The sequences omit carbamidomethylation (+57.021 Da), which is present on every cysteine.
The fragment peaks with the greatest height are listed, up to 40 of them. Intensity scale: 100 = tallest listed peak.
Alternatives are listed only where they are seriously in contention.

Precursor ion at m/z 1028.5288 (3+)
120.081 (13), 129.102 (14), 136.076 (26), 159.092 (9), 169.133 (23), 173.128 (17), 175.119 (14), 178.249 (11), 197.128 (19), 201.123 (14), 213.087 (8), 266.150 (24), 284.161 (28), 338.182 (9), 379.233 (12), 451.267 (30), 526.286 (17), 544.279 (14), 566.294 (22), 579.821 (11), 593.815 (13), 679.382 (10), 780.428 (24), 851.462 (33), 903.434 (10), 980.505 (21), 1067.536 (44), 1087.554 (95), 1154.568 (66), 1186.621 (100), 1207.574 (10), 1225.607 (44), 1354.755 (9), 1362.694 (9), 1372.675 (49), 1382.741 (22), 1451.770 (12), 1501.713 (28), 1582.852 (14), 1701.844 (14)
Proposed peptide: LASRPNLGYDVPVSIEFASSEATIDLYR
ID confidence: near certain
Chemical formula: C138H215N35O45 | Precursor mass error: +1.1 ppm | Matched intensity: 90% | Bonds covered: 16 of 27 | Precursor neutral mass: 3082.565 Da
Peak labels:
120.081 13 F immonium
129.102 14 ?
136.076 26 Y immonium
159.092 9 ?
169.133 23 int. VP-CO
173.128 17 int. SI-CO
175.119 14 y1
178.249 11 ?
197.128 19 int. VP
201.123 14 int. SI
213.087 8 ?
266.150 24 int. PVS-H2O
284.161 28 int. PVS
338.182 9 y2
379.233 12 ?
451.267 30 y3
526.286 17 int. PVSIE
544.279 14 b10++
566.294 22 y4
579.821 11 ?
593.815 13 b11++
679.382 10 y5
780.428 24 y6
851.462 33 y7
903.434 10 ?
980.505 21 y8
1067.536 44 y9
1087.554 95 b10
1154.568 66 y10
1186.621 100 b11
1207.574 10 ?
1225.607 44 y11
1354.755 9 a13
1362.694 9 ?
1372.675 49 y12
1382.741 22 b13
1451.770 12 b14-H2O
1501.713 28 y13
1582.852 14 b15
1701.844 14 y15

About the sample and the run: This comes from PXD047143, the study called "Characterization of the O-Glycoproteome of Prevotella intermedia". The biological source of the sample is Prevotella intermedia ATCC 25611 = DSM 20706. Digest: trypsin. Instrument: Orbitrap Fusion Lumos.